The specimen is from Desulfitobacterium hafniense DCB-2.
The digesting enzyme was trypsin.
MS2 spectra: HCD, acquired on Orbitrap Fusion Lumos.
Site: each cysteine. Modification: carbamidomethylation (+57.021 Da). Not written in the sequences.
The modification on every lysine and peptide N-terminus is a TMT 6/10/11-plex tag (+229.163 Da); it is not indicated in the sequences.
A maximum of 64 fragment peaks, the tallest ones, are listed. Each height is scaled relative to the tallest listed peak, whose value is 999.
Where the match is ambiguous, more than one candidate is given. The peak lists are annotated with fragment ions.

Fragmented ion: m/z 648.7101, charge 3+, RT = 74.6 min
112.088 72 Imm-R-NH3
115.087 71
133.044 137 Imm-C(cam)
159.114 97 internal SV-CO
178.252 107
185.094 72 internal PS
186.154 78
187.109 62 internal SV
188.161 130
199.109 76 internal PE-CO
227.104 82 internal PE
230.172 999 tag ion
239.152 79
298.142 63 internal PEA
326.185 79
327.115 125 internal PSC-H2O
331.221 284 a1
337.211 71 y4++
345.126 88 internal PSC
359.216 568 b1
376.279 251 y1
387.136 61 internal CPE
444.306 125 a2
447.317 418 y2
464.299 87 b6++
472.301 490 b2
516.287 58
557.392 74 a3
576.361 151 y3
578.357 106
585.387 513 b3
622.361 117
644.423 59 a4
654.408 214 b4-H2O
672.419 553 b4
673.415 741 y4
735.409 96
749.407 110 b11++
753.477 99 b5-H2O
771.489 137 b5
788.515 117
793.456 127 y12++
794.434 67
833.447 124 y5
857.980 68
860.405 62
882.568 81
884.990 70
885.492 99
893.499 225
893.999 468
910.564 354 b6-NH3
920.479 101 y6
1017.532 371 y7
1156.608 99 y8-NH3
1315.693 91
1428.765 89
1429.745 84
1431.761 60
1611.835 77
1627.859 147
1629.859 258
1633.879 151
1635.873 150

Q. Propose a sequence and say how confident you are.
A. ELLSVRPSCPEAK
Confidence: secure, 99%